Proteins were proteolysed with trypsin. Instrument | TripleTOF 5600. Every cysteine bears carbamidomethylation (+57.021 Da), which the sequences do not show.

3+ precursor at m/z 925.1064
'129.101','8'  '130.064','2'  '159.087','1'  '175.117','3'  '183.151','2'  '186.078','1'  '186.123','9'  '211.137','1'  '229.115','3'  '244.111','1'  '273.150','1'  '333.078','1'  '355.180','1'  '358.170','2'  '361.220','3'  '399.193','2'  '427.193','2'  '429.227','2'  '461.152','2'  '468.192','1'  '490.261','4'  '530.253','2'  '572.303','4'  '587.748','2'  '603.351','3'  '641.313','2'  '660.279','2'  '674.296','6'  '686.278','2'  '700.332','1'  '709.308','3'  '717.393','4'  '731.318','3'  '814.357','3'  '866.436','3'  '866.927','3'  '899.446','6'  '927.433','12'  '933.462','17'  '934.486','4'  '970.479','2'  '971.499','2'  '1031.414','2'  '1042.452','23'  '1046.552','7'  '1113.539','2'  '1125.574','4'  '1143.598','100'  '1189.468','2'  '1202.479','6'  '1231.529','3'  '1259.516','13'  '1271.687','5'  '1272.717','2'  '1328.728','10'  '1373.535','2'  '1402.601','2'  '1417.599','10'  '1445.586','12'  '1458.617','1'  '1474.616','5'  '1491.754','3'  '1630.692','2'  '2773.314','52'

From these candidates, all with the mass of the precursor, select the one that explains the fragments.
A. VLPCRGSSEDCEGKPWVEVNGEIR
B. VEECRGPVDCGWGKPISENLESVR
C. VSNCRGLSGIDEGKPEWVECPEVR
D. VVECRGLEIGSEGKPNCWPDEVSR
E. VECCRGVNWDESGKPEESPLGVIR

VEECRGPVDCGWGKPISENLESVR (B). Totals of matched b and y ions: 2 for A, 21 for B, 2 for C, 3 for D and 2 for E.

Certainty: 0.99
Matched peaks: y1 at 175.117, int(GK) at 186.123, b2 at 229.115, y3 at 361.220, int(GWGK) at 429.227, y4 at 490.261, y10^2 at 572.303, y5 at 603.351, b5 at 674.296, y6 at 717.393, b6 at 731.318, y15^2 at 866.436, b8 at 927.433, y8 at 933.462, b9 at 1042.452, y9 at 1046.552, y10-H2O at 1125.574, y10 at 1143.598, b10 at 1202.479, b11 at 1259.516, y11 at 1271.687, y12 at 1328.728, a12 at 1417.599, b12 at 1445.586, b14 at 1630.692, prec at 2773.314